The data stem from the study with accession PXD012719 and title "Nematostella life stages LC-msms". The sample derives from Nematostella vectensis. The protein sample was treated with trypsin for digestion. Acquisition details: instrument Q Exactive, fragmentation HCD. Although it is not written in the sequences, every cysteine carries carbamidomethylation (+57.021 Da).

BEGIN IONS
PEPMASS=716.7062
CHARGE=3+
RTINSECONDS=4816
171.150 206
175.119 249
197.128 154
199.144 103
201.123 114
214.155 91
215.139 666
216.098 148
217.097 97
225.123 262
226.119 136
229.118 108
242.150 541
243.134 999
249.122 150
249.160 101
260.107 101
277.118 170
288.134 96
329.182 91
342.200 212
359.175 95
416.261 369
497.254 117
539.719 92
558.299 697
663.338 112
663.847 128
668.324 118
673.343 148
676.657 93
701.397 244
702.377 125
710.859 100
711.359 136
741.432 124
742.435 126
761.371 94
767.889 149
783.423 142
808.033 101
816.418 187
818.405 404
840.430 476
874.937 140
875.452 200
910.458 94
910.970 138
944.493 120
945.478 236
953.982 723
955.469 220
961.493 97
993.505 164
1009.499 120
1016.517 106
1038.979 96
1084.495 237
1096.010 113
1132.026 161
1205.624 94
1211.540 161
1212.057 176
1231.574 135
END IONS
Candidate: LQSALTNSQNFKDGLDGAIR (confidence 99%)
Modifications: none
Bond coverage: 11 of 19
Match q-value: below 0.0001
Residues the ladder does not order: L1-Q2, S8-Q9, N10-K12, G14-D16, G17-I19
Peak annotations: 175.119: y1, 214.155: a2, 225.123: b2-NH3, 242.150: b2, 329.182: b3, 416.261: y4, 701.397: y7, 710.859: y13^2+, 711.359: b7-NH3, 767.889: y14^2+, 816.418: y8, 818.405: y15^2+, 874.937: y16^2+, 910.458: y17^2+, 945.478: y18-NH3^2+, 953.982: y18^2+, 1009.499: y19-NH3^2+, 1205.624: y11